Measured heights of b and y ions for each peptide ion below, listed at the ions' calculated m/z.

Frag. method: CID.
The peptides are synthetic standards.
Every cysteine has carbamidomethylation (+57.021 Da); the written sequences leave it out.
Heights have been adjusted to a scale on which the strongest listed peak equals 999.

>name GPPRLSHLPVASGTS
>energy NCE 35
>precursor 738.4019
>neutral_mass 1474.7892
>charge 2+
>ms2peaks
252.134 2 b3
264.119 4 y3
351.151 12 y4
373.209 7 b7(2+)
408.235 21 b4
422.188 50 y5
429.751 55 b8(2+)
478.246 33 y10(2+)
478.277 33 b9(2+)
521.257 41 y6
521.319 41 b5
527.811 122 b10(2+)
534.788 7 y11(2+)
563.330 246 b11(2+)
606.846 156 b12(2+)
608.352 55 b6
612.838 16 y12(2+)
618.309 541 y7
635.357 127 b13(2+)
661.365 25 y13(2+)
685.881 338 b14(2+)
709.891 142 y14(2+)
731.393 38 y8
745.410 88 b7
858.494 999 b8
868.452 35 y9
955.484 43 y10
955.547 43 b9
1054.616 156 b10
1068.568 13 y11
1125.653 54 b11
1212.685 3 b12
1224.670 12 y12
1269.706 4 b13
1321.722 18 y13

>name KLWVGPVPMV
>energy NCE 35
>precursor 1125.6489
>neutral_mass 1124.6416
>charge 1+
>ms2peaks
346.180 181 y3
428.266 20 b3
445.248 10 y4
527.334 156 b4
542.301 45 y5
584.355 117 b5
599.322 117 y6
681.408 39 b6
698.391 127 y7
780.477 999 b7
877.529 32 b8
884.470 121 y8
997.554 25 y9
1008.570 482 b9

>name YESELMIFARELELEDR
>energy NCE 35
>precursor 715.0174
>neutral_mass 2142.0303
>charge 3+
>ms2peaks
290.146 8 y2
293.113 112 b2
331.161 3 y5(2+)
380.145 14 b3
387.703 5 y6(2+)
419.188 21 y3
452.225 4 y7(2+)
509.188 12 b4
530.275 34 y8(2+)
532.273 44 y4
565.794 69 y9(2+)
620.805 35 b10(2+)
622.272 46 b5
639.328 111 y10(2+)
661.315 85 y5
685.326 61 b11(2+)
695.870 168 y11(2+)
741.869 17 b12(2+)
753.312 27 b6
761.390 184 y12(2+)
774.399 34 y6
806.390 39 b13(2+)
817.932 150 y13(2+)
862.932 25 b14(2+)
866.396 26 b7
882.453 82 y14(2+)
903.442 19 y7
925.969 999 y15(2+)
927.453 421 b15(2+)
990.491 51 y16(2+)
1013.465 17 b8
1059.543 2 y8
1084.502 5 b9
1130.580 4 y9
1369.646 5 b11
1482.730 2 b12
1611.772 1 b13

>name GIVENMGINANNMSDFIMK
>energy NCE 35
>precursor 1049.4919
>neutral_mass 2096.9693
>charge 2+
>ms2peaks
391.237 73 y3
399.224 18 b4
513.267 18 b5
538.306 94 y4
550.249 7 y9(2+)
642.789 9 y11(2+)
644.307 91 b6
653.333 81 y5
699.331 14 y12(2+)
701.329 28 b7
740.365 206 y6
793.362 24 y14(2+)
814.413 145 b8
850.384 81 y15(2+)
871.405 120 y7
914.905 85 y16(2+)
928.456 58 b9
964.439 128 y17(2+)
985.448 368 y8
999.493 130 b10
1020.981 56 y18(2+)
1099.491 328 y9
1113.536 47 b11
1170.528 289 y10
1227.579 40 b12
1284.571 999 y11
1358.619 73 b13
1397.655 127 y12
1445.651 31 b14
1454.677 510 y13
1560.678 55 b15
1585.717 113 y14
1699.760 66 y15
1707.746 39 b16
1820.831 67 b17
1828.803 15 y16
1927.871 1 y17
1951.871 31 b18

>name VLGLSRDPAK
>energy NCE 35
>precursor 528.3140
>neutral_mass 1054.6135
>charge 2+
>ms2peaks
213.160 17 b2
218.150 36 y2
270.181 27 b3
313.703 1 b6(2+)
315.203 621 y3
337.185 1 y6(2+)
371.216 2 b7(2+)
383.265 5 b4
393.727 9 y7(2+)
419.743 11 b8(2+)
422.238 78 y8(2+)
430.230 6 y4
455.261 4 b9(2+)
470.297 15 b5
478.780 40 y9(2+)
586.331 13 y5
626.398 8 b6
673.363 54 y6
741.425 999 b7
786.447 7 y7
838.478 6 b8
843.468 127 y8
909.515 77 b9
956.552 7 y9

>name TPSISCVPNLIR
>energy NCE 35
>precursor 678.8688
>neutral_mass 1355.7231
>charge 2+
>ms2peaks
199.108 14 b2
286.140 23 b3
288.203 27 y2
356.229 2 y6(2+)
399.224 37 b4
401.287 13 y3
436.245 7 y7(2+)
479.761 17 y8(2+)
486.256 27 b5
515.330 21 y4
536.303 13 y9(2+)
579.819 20 y10(2+)
612.383 999 y5
628.345 186 y11(2+)
646.286 54 b6
711.451 115 y6
745.355 80 b7
842.408 9 b8
871.482 159 y7
956.451 5 b9
958.514 493 y8
1069.535 16 b10
1071.598 69 y9
1158.630 92 y10
1182.619 26 b11
1255.683 1 y11

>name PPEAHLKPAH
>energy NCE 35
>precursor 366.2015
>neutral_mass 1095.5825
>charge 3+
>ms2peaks
114.061 1 y2(2+)
156.077 109 y1
162.587 1 y3(2+)
195.113 7 b2
227.114 22 y2
266.629 59 b5(2+)
283.176 62 y5(2+)
323.171 15 b6(2+)
324.155 140 b3
324.167 140 y3
351.706 25 y6(2+)
387.219 103 b7(2+)
387.224 103 y7(2+)
395.193 10 b4
451.746 24 y8(2+)
452.262 71 y4
471.264 174 b9(2+)
500.272 999 y9(2+)
532.251 74 b5
565.346 36 y5
645.336 30 b6
702.405 9 y6
773.430 28 b7
773.442 28 y7
902.484 1 y8

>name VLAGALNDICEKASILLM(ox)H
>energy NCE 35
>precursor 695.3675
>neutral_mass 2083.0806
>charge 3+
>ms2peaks
213.160 155 b2
265.144 2 y4(2+)
284.197 61 b3
303.112 36 y2
341.218 35 b4
365.202 9 y6(2+)
412.255 108 b5
416.196 112 y3
464.768 46 y8(2+)
525.340 146 b6
529.280 204 y4
529.289 204 y9(2+)
609.305 135 y10(2+)
639.382 69 b7
642.364 144 y5
642.834 144 b12(2+)
665.846 161 y11(2+)
678.353 140 b13(2+)
723.360 111 y12(2+)
729.396 127 y6
754.409 44 b8
778.411 26 b15(2+)
780.381 503 y13(2+)
800.433 52 y7
834.953 71 b16(2+)
836.923 845 y14(2+)
867.493 30 b9
872.442 277 y15(2+)
900.953 999 y16(2+)
928.528 94 y8
965.013 15 b18(2+)
993.013 121 y18(2+)
1027.524 11 b10
1057.571 13 y9
1156.567 23 b11
1217.602 4 y10
1330.686 5 y11
1355.699 1 b13
1442.731 1 b14
1445.713 1 y12